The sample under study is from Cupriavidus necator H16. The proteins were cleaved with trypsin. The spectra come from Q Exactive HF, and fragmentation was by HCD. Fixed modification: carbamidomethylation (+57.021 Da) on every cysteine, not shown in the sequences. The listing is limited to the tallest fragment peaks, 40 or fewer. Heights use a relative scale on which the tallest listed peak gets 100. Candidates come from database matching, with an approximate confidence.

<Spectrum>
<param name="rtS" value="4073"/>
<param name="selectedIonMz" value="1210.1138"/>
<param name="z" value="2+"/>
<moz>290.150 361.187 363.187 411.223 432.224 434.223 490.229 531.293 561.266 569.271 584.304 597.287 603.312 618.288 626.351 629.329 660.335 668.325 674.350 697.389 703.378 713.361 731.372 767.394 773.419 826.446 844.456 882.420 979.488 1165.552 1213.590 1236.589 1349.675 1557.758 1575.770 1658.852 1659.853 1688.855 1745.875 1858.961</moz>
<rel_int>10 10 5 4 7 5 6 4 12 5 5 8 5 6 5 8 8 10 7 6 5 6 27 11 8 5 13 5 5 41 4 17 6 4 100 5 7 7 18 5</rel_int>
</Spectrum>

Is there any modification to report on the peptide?
Negative.

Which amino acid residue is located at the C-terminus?
Lysine, symbol K.

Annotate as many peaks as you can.
363.187 [y3], 434.223 [y4], 597.287 [y5], 668.325 [y6], 767.394 [y7], 882.420 [y8], 1165.552 [y10], 1236.589 [y11], 1349.675 [y12], 1575.770 [y14], 1688.855 [y15], 1745.875 [y16], 1858.961 [y17], 290.150 [b3], 361.187 [b4], 432.224 [b5], 561.266 [b6], 674.350 [b7], 731.372 [b8], 844.456 [b9], 1557.758 [y14-H2O], 713.361 [b8-H2O], 826.446 [b9-H2O], 703.378 [a8], 411.223 [internal PELA], 569.271 [internal PWDVA]

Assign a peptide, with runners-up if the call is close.
AFAAAELGLPELAPWDVAYASEK [secure, 99%]

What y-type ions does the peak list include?
y3, y4, y5, y6, y7, y8, y10, y11, y12, y14, y15, y16 and y17.

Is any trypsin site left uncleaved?
Missed sites: 0.

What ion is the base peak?
That's y14 at m/z 1575.770, in other words the last 14 residues (PELAPWDVAYASEK), charge 1+.

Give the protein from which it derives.
oligopeptidase A (dcp, Q0KBW6), residues 328 to 350.